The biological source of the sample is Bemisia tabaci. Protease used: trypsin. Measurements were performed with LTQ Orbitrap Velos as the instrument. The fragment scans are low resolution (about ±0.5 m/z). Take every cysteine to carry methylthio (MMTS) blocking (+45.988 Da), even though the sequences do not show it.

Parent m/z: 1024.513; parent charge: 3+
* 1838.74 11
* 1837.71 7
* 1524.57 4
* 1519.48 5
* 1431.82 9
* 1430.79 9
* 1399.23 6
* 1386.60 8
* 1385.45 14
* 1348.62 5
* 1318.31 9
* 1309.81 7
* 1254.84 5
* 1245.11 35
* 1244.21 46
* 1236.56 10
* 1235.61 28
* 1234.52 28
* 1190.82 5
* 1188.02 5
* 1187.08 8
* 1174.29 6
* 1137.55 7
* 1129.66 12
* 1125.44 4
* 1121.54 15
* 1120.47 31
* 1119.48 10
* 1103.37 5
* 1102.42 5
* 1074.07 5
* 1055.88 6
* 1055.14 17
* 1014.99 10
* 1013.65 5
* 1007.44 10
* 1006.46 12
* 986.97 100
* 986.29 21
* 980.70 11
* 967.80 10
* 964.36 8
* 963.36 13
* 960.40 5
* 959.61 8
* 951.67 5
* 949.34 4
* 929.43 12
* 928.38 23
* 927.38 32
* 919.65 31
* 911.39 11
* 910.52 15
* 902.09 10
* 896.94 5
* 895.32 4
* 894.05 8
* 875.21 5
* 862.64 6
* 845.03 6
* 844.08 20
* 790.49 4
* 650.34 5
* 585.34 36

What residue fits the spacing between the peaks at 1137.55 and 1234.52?
The residue matching the gap of 96.97 is proline (P), residue mass 97.05.

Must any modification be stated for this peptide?
No, none.

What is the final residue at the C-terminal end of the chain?
K, that is, lysine.

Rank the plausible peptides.
GGPPQQQNRPGGPGGPPGSNPPLLNDPNVQK
Estimated confidence: 90%
Next best: none in contention

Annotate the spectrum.
y(5) at 585.34 | b(17)++ at 790.49 | y(16)++ at 844.08 | b(19)++ at 862.64 | b(20)++ at 919.65 | y(8) at 927.38 | y(8) isotope at 928.38 | y(19)++ at 949.34 | b(9) at 963.36 | b(9) isotope at 964.36 | b(21)++ at 967.80 | y(29)+++ at 986.97 | y(21)++ at 1006.46 | y(22)++ at 1055.14 | y(10)-H2O at 1119.48 | b(24)-H2O++ or y(10)-NH3 at 1120.47 | b(24)++ at 1129.66 | y(10) at 1137.55 | b(12) at 1174.29 | b(25)++ at 1187.08 | y(11) at 1234.52 | b(26)++ at 1244.21 | y(26)++ at 1318.31 | y(12) at 1348.62 | b(15) at 1385.45 | b(15) isotope at 1386.60 | b(29)++ at 1399.23 | y(28)++ at 1430.79 | b(20) at 1837.71

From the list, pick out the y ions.
y5, y8, y10, y11, y12, y16, y19, y21, y22, y26, y28 and y29.

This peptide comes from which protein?
Nuclear receptor coactivator 5 (BEMITA_LOCUS8221, A0A9P0A9C7), residues 396 to 426.

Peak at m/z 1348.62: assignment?
That peak, m/z 1348.62, is y(12): the last 12 residues (NPPLLNDPNVQK), charge 1+.

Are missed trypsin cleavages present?
None.